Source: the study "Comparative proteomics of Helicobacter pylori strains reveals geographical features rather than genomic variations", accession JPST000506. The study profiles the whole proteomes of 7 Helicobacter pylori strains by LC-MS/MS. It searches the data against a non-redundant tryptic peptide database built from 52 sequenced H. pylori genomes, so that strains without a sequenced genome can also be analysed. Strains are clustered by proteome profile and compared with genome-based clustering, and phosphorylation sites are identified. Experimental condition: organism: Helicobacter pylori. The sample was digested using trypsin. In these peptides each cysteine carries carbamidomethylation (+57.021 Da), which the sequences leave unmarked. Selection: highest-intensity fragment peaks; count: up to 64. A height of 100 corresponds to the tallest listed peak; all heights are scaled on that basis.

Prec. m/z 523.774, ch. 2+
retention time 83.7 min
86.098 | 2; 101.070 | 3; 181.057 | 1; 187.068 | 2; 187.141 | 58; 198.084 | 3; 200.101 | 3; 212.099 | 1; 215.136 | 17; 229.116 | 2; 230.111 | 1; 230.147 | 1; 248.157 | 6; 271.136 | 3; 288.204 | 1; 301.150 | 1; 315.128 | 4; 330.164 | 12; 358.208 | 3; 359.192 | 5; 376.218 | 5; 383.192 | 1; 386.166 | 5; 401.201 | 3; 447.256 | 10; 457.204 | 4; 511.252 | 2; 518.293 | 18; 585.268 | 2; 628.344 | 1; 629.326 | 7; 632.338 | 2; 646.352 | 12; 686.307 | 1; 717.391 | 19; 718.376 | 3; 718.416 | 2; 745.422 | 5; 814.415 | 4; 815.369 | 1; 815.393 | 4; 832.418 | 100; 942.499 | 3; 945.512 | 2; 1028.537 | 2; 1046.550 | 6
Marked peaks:
immonium L/I: 86.098
immonium Q: 101.070
a2: 187.141
internal-AQ: 200.101
b2: 215.136
internal-LD: 229.116
internal-QT: 230.111
y2-H2O: 230.147
y2: 248.157
internal-AQT: 301.150
internal-DAQ: 315.128
b3: 330.164
y3-H2O: 358.208
y7(2+): 359.192
y3: 376.218
b4-H2O: 383.192
internal-DAQA: 386.166
b4: 401.201
y4: 447.256
b5-H2O: 511.252
y5: 518.293
y6-H2O: 628.344
y6-NH3: 629.326
y6: 646.352
y7: 717.391
y8-H2O: 814.415
y8-NH3: 815.393
y8: 832.418
y9: 945.512
precursor: 1046.550
Interpretation: TLDAQAAQTK 0.99
Chemical formula: C43H75N13O17 | Monoisotopic mass: 1045.5404 Da | Protein match: Sec-independent protein translocase protein TatA (tatA, A0AB37V1G9) | Taxon: Helicobacter pylori | Residues whose order the peaks leave open: T9-K10